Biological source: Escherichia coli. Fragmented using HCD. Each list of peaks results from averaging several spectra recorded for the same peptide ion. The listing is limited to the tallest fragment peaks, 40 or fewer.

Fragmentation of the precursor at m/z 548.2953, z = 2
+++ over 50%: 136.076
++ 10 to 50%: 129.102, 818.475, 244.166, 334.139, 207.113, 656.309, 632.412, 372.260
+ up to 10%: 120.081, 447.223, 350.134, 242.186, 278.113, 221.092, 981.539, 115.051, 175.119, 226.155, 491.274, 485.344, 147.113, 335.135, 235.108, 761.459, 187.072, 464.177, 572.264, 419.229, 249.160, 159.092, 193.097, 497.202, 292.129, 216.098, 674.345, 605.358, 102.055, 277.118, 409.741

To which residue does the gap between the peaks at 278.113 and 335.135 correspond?
The residue mass of glycine (G) is 57.021, which matches the gap of 57.022.

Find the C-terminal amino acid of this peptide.
Residue: lysine (K).

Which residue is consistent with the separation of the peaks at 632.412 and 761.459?
The observed gap, 129.047, agrees with the residue mass of glutamate (E), 129.043.

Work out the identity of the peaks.
147.113 (y1 +K) | 244.166 (y2 +P) | 372.260 (y3 +K) | 485.344 (y4 +L) | 632.412 (y5 +F) | 761.459 (y6 +E) | 818.475 (y7 +G) | 409.741 (y7 2+) | 981.539 (y8 +Y) | 491.274 (y8 2+) | 115.051 (b1 +[Carbamyl]-A) | 278.113 (b2 +Y) | 335.135 (b3 +G) | 464.177 (b4 +E) | 129.102 (y1-H2O) | 226.155 (y2-H2O) | 187.072 (int GE) | 193.097 (int YG-CO) | 221.092 (int YG) | 242.186 (int LK) | 277.118 (int EF) | 334.139 (int GEF) | 350.134 (int YGE) | 447.223 (int GEFL) | 497.202 (int YGEF) | 102.055 (immonium E) | 120.081 (immonium F) | 136.076 (immonium Y)

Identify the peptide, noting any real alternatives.
[Carbamyl]-AYGEFLKPK (0.99)